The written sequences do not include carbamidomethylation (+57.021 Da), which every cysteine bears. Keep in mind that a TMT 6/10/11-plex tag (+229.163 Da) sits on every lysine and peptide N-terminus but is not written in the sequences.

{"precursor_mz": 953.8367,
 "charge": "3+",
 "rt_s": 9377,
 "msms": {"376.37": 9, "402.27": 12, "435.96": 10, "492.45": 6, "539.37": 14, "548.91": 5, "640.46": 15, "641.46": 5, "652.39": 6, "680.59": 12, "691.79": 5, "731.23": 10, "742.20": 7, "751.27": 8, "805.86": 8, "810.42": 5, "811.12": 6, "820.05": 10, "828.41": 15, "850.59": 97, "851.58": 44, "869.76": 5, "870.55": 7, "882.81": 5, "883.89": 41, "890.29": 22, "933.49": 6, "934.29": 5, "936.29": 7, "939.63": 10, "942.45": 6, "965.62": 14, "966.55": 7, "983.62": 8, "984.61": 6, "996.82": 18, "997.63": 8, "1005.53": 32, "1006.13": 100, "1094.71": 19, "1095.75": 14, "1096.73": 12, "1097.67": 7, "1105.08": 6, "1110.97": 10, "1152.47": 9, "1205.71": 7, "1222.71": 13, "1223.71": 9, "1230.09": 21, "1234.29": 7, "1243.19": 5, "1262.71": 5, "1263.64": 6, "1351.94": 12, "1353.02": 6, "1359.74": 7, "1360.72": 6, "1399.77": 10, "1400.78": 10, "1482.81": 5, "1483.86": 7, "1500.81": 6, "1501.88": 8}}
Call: GDHLFALLSSETHQEDPITYK - near certain, 99%
Mass error: +0.9 ppm
Matched intensity: 62%
Source protein: Helicase MOV-10 (MOV10, Q9HCE1)
Location: 394-414
Taxon: Homo sapiens
Precursor neutral mass: 2858.488 Da
Order not fixed by the main ion series: G1-D2, H3-L4, F5-A6, S9-E11, P17-I18, T19-Y20
Peak assignments: 376.37 [y1 +K]; 640.46 [y3 +TY]; 850.59 [y5 +PI]; 965.62 [y6 +D]; 1094.71 [y7 +E]; 1222.71 [y8 +Q]; 1359.74 [y9 +H]; 680.59 [y9++]; 731.23 [y10++ +T]; 1230.09 [y19++]; 402.27 [b2 +GD]; 652.39 [b4 +HL]; 870.55 [b6 +FA]; 435.96 [b6++]; 983.62 [b7 +L]; 492.45 [b7++]; 548.91 [b8++ +L]; 1399.77 [b11 +SSE]; 1500.81 [b12 +T]; 751.27 [b12++]; 883.89 [b14++ +HQ]; 1005.53 [b16++ +ED]; 1110.97 [b18++ +PI]; 1205.71 [y8-NH3]; 1482.81 [b12-H2O]; 996.82 [b16-H2O++]; 539.37 [y2 or b3]; 641.46 [y3 isotope]; 851.58 [y5 isotope]; 966.55 [y6 isotope]; 984.61 [b7 isotope]; 1095.75 [y7 isotope]; 1223.71 [y8 isotope]; 1360.72 [y9 isotope]; 1400.78 [b11 isotope]

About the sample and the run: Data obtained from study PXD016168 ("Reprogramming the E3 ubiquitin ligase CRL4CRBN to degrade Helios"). The sample was obtained from Homo sapiens. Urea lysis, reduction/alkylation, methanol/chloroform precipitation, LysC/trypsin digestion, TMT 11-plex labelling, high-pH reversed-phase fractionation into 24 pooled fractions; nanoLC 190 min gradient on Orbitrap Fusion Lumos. The peptides result from digestion with trypsin. Instrument and fragmentation method: Orbitrap Fusion Lumos, CID. Expect fragment mass errors of up to 0.5 m/z.